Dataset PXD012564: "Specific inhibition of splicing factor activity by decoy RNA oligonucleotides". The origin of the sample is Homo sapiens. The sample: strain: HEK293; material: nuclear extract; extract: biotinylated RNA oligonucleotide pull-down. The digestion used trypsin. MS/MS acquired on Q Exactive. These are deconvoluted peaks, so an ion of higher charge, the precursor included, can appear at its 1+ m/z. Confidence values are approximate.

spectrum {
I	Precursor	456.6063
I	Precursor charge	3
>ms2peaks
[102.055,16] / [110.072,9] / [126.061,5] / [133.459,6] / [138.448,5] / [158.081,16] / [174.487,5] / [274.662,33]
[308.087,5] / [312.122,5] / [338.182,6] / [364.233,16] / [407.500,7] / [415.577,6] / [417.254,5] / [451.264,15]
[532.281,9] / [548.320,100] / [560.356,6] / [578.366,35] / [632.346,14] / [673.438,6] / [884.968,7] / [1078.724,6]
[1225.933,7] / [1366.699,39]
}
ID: LIHITIEPLYR
Certainty: 99%
Theoretical neutral mass: 1366.7973 Da
Explained intensity: 62%
Bonds covered: 5 of 10
Protein match: THO complex subunit 2 (THOC2, Q8NI27)
Location: 386-396
What each peak is: Imm-E 102.055; Imm-H 110.072; y4(2+) 274.662; y2 338.182; b3 364.233; y3 451.264; y4 548.320; b5-18 560.356; b5 578.366; b6-18 673.438